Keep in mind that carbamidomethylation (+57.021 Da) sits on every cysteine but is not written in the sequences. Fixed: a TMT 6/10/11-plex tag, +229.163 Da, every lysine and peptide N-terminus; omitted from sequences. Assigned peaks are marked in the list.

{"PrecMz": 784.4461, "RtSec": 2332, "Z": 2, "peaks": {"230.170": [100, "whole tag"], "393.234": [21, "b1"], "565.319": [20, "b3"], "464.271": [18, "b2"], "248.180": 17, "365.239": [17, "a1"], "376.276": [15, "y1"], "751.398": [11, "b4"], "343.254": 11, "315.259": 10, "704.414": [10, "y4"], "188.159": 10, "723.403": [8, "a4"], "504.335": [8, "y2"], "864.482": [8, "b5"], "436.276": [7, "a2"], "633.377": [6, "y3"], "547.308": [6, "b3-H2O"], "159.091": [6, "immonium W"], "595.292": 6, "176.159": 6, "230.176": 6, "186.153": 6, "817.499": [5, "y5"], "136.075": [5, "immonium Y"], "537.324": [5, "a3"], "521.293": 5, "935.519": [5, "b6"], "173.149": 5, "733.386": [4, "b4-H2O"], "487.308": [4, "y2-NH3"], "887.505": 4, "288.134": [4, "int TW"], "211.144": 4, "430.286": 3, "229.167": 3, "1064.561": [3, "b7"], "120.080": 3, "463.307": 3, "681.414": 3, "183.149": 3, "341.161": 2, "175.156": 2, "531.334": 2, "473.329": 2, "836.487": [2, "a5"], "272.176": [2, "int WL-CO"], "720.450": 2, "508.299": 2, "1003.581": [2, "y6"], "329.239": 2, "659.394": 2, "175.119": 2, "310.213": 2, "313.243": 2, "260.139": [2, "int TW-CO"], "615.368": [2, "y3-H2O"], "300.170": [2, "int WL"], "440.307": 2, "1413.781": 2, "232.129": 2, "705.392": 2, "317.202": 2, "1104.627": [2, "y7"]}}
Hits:
#1 YATWLAEQK (0.99)
PTMs: only the fixed ones
Molecular formula: C68[13C]8H116N14[15N]2O19
Calculated monoisotopic mass: 1566.8812 Da
Mass error: -2.2 ppm
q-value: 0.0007
Observed mass: 1566.878 Da
Order not fixed by the main ion series: none
Probably co-isolated: ISTQLDFASK/2 at m/z 784.46, with b2 430.286; y2 463.307; b3 531.334; b4 659.394; y4 681.414; b6 887.505

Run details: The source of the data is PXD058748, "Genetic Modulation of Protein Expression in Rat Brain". Source species: Rattus norvegicus. Recorded for this sample: material: whole brain. Proteins were proteolysed with trypsin. Run on Orbitrap Fusion, fragmented with HCD.